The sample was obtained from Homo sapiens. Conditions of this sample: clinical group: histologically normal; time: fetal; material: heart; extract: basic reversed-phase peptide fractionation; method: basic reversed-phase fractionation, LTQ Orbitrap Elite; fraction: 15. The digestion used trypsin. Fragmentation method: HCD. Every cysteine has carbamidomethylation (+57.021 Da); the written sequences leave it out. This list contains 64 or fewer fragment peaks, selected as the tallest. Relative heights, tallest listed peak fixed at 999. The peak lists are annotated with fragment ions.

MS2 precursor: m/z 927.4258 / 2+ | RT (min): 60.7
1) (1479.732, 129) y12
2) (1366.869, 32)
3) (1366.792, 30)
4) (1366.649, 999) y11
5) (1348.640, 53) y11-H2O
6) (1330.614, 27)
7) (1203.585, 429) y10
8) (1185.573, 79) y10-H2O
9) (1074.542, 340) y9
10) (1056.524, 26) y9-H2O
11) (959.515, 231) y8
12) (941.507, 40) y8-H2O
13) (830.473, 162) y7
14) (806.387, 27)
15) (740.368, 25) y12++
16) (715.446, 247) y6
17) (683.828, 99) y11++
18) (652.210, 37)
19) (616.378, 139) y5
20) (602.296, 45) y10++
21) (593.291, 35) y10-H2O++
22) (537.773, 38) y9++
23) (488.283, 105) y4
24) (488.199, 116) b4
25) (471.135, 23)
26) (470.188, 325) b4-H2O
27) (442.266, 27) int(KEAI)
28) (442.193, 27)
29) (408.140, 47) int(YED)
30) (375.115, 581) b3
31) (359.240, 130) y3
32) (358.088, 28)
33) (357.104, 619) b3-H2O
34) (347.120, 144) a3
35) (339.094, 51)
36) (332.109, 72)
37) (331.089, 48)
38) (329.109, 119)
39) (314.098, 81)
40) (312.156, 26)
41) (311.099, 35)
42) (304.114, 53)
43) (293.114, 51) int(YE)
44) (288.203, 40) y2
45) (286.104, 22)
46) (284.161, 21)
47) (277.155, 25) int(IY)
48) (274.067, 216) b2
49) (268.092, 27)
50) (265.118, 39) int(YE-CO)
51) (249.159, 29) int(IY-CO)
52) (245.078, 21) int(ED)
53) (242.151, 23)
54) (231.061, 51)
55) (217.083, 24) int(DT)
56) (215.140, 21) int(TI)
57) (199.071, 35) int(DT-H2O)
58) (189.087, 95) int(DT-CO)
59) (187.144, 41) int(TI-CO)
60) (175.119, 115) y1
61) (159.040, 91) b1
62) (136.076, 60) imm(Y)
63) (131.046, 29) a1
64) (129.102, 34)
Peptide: (carb)-DDTIYEDEDVKEAIR (near certain)
PTMs: carbamylation on the N-terminus
Molecular formula: C77H120N20O33
Theoretical neutral mass: 1852.8327 Da
Protein's organism: Homo sapiens
Observed mass: 1852.837 Da
Order not fixed by the main ion series: none